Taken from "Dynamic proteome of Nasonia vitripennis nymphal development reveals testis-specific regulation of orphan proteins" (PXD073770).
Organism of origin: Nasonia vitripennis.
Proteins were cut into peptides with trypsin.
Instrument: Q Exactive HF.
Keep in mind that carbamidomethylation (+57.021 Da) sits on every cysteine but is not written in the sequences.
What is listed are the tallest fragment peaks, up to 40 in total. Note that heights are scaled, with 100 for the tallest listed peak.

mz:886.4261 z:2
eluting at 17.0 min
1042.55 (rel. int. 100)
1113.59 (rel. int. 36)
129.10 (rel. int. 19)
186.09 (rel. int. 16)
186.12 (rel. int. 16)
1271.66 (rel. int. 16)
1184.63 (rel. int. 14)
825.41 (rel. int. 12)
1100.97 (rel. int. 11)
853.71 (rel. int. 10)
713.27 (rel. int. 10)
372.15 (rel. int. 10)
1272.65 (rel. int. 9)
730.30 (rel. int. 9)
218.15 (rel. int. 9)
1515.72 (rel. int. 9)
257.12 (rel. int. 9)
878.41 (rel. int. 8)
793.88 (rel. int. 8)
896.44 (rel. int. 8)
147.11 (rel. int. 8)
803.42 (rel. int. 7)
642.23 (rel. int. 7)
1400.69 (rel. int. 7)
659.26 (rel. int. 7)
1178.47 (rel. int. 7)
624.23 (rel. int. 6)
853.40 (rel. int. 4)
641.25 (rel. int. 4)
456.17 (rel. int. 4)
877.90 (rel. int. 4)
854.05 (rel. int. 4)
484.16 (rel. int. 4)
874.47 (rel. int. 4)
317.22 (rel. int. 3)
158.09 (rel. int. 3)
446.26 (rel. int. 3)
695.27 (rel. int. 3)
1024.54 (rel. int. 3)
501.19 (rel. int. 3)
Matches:
#1 NAADESAAPAANKDEVAK | 99%
Calculated monoisotopic mass: 1770.8384 Da
Share of listed intensity explained: 76%
Bond coverage: 13 of 17
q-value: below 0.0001
Protein's organism: Nasonia vitripennis
Neutral mass: 1770.838 Da
Peak identities: 147.11 (y1 +K) | 218.15 (y2 +A) | 317.22 (y3 +V) | 446.26 (y4 +E) | 803.42 (y7 +NKD) | 874.47 (y8 +A) | 1042.55 (y10 +PA) | 1113.59 (y11 +A) | 1184.63 (y12 +A) | 1271.66 (y13 +S) | 1400.69 (y14 +E) | 1515.72 (y15 +D) | 793.88 (y16 2+ +A) | 186.09 (b2 +NA) | 257.12 (b3 +A) | 372.15 (b4 +D) | 501.19 (b5 +E) | 659.26 (b7 +SA) | 730.30 (b8 +A) | 129.10 (y1-H2O) | 1024.54 (y10-H2O) | 484.16 (b5-NH3) | 641.25 (b7-H2O) | 642.23 (b7-NH3) | 713.27 (b8-NH3) | 158.09 (a2) | 877.90 (precursor-NH3 2+)